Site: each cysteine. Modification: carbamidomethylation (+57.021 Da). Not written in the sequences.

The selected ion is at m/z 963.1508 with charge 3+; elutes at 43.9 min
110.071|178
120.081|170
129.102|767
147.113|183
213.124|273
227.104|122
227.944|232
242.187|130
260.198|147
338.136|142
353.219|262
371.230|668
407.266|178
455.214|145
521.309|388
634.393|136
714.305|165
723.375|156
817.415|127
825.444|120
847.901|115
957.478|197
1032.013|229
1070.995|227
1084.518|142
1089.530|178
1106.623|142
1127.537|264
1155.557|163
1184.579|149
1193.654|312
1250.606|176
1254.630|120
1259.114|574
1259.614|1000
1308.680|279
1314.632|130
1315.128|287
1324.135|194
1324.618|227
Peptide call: KIEPELDGSDAVTSHDSSTNGLINFIK
ID confidence: near certain
PTMs: none | Intensity explained: 86% | Precursor neutral mass: 2886.431 Da | Residues whose order the peaks leave open: K1-I2, P4-L6, G8-D10, T13-S14, S18-G21
Assignments:
y24++ iso1	1259.614
y1-H2O	129.102
b3	371.230
y24++	1259.114
y4	521.309
y11	1193.654
y25-NH3++	1315.128
y12	1308.680
b22++	1127.537
b3-H2O	353.219
y20++	1032.013
b21++	1070.995
parent-NH3+++	957.478
y1	147.113
y3	407.266
imm(H)	110.071
y21++	1089.530
y24-NH3++	1250.606
imm(F)	120.081
b11	1155.557
y13++	723.375
y2	260.198
internal-PELD	455.214
y10	1106.623
b10	1084.518
y5	634.393
b25++	1314.632
b2	242.187
y15++	817.415
internal-EP	227.104
b7	825.444
b12	1254.630
b16++	847.901

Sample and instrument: The study covers Mus musculus and Heterocephalus glaber. The sample: extract: in-gel tryptic digest. Proteins were cut into peptides with trypsin. MS2 spectra: HCD, acquired on Orbitrap Exploris 480.